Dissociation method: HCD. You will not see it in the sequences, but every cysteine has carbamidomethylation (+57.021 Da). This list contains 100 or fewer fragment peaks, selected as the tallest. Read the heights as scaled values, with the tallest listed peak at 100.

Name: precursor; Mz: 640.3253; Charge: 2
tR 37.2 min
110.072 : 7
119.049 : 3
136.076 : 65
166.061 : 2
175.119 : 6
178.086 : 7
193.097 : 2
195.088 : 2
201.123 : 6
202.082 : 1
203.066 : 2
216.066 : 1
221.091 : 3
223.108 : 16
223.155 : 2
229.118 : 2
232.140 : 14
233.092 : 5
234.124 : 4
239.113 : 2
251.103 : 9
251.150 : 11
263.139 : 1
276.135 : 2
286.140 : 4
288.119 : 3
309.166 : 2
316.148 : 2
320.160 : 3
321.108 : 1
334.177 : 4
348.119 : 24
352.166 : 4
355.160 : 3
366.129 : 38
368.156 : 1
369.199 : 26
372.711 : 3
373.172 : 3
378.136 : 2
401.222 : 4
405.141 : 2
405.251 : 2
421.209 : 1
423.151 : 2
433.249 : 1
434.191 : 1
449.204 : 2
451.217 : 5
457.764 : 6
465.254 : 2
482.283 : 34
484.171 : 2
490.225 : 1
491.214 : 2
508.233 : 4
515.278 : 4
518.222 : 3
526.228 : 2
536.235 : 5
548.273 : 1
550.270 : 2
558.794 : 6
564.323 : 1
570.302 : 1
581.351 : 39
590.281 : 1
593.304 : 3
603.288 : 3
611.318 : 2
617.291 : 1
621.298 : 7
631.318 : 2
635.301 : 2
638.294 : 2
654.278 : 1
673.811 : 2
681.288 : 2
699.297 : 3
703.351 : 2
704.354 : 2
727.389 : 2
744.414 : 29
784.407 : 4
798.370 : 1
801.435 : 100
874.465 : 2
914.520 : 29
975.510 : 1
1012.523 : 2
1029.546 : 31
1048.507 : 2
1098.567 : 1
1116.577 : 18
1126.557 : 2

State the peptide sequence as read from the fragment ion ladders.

For the precursor at m/z 640.3253 in charge state 2+, the neutral mass is 1278.636 Da.

Take water plus a proton (19.018) as the start and read the y series from the C-terminus:
y1 175.119: +156.101 = R
y2 232.140: +57.021 = G
y3 369.199: +137.059 = H
y4 482.283: +113.084 = L/I
y5 581.351: +99.068 = V
y6 744.414: +163.063 = Y
y7 801.435: +57.021 = G
y8 914.520: +113.085 = L/I
y9 1029.546: +115.026 = D
y10 1116.577: +87.031 = S
Final y -> MH+: 163.07 = Y

b ladder as read from the N-terminus, with a proton (1.007) as the base:
b2 251.103: +250.096 = a gap that could be S + Y
b3 366.129: +115.026 = D
b5 536.235: +170.106 = a gap that could be A + V, or G + L/I
b6 699.297: +163.062 = Y
b7 798.370: +99.073 = V
b9 1048.507: +250.137 = a gap that could be H + L/I
From the final b ion to the whole peptide (MH+ minus water): 213.13 = a gap that could be G + R, or N + V

The matching peptide is YSDLGYVIHGR; 1278.636 Da is its calculated mass. These steps cannot tell L from I.

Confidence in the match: 99%
Peaks accounted for: y1 (175.12), y2 (232.14), y3 (369.20), y4 (482.28), y5 (581.35), y6 (744.41), y6^2 (372.71), y7 (801.44), y7^2 (401.22), y8 (914.52), y8^2 (457.76), y9 (1029.55), y9^2 (515.28), y10 (1116.58), y10^2 (558.79), b2 (251.10), b3 (366.13), b5 (536.24), b6 (699.30), b7 (798.37), b9 (1048.51), y4-NH3 (465.25), y5-NH3 (564.32), y6-NH3 (727.39), y7-NH3 (784.41), y9-NH3 (1012.52), y10-H2O (1098.57), b2-H2O (233.09), b3-H2O (348.12), b5-H2O (518.22), b6-H2O (681.29), a2 (223.11), p-H2O^2 (631.32), internal-GY-CO (193.10), internal-HG (195.09), internal-DL-CO (201.12), internal-SD (203.07), internal-GY (221.09), internal-IH-CO (223.16), internal-DL (229.12), internal-IH (251.15), internal-YV (263.14), internal-DLG (286.14), internal-SDL (316.15), internal-GYV (320.16), internal-LGY (334.18), internal-SDLG (373.17), internal-DLGY (449.20), H immonium (110.07), Y immonium (136.08)